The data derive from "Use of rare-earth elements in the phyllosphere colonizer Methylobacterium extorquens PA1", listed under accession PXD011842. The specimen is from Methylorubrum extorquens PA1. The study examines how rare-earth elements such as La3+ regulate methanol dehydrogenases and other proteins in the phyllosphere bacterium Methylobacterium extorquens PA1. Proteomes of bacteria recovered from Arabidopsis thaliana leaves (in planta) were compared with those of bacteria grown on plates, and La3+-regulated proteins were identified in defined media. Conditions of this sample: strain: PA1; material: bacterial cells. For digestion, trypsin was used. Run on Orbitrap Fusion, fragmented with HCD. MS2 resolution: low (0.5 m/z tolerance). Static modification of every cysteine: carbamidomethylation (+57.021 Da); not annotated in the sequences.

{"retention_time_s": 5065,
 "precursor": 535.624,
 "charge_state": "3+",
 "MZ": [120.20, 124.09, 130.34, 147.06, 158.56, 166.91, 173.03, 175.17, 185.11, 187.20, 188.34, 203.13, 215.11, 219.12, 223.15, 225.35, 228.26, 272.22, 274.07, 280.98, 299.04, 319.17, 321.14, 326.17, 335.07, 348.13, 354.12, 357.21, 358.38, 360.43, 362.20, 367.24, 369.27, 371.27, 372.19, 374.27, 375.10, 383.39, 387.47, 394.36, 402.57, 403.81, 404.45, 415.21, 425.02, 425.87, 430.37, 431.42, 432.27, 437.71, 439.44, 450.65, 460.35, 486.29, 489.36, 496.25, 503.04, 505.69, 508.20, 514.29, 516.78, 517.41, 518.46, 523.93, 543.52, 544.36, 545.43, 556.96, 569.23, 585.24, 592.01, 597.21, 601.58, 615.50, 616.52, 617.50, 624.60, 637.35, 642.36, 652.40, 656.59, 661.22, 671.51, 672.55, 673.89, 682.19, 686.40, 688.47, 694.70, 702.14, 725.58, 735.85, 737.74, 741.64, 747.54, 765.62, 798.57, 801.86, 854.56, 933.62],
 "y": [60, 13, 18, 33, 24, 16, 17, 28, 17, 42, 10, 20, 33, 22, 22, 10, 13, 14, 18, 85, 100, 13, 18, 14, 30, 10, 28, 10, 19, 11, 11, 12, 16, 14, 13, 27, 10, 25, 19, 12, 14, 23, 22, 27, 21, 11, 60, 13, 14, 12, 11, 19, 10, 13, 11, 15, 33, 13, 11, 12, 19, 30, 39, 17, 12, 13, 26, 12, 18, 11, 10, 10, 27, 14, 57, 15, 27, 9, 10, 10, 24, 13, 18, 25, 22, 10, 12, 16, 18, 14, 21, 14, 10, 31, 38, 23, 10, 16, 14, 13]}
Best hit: TLTAVDSAVMVIDAAK
Estimated confidence: secure, 99%
Mods: none; Molecular formula: C69H121N17O24S; Share of listed intensity explained: 17%; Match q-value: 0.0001; Protein match: Peptide chain release factor 3 (prfC, A0A1S1P0P6); Position in protein: 109-124; Organism: Methylorubrum extorquens
Assignments: 616.52 [y6], 187.20 [a2], 747.54 [y7], 215.11 [b2], 503.04 [y10(2+)], 147.06 [y1], 517.41 [y5], 404.45 [y4], 694.70 [b14(2+)], 688.47 [b7], 617.50 [y6 13C], 486.29 [b5 or b10-H2O(2+)]